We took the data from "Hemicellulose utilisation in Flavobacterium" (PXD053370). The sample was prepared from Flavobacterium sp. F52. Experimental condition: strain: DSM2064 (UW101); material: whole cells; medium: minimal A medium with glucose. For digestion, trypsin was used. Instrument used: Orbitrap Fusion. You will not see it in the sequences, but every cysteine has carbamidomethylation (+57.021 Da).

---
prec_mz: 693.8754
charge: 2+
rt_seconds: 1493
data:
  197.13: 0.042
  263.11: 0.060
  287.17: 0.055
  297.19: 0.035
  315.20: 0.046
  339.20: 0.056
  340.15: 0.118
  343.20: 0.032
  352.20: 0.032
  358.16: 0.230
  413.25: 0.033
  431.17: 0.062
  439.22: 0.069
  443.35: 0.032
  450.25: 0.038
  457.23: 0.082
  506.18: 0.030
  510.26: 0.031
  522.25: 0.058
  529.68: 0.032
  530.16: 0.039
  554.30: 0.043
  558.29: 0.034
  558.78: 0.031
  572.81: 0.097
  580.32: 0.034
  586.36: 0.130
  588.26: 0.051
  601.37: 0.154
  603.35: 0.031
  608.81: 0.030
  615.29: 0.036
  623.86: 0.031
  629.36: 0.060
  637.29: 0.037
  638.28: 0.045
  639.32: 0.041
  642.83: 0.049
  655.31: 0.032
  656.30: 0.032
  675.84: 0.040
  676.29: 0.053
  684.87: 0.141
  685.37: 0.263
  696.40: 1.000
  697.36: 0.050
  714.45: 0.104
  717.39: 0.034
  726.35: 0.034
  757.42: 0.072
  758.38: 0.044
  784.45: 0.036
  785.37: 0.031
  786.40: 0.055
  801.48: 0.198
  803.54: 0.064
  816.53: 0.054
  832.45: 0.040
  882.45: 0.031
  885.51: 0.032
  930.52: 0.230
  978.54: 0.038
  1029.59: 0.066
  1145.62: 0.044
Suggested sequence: ELDVESLASKPAK - 99%
Formula: C60H103N15O22; Calculated mass: 1385.7402 Da; Bond coverage: 8 of 12; Order taken from the database: A8-K10, P11-K13
Identified fragments: int. ASK 287.17; y3-H2O 297.19; y3 315.20; b3-H2O 340.15; b3 358.16; b4-H2O 439.22; b4 457.23; y11²⁺ 572.81; y6 601.37; y12²⁺ 629.36; parent-H2O²⁺ 684.87; parent-NH3²⁺ 685.37; y7 714.45; y8-NH3 784.45; b7 786.40; y8 801.48; y9 930.52; y10 1029.59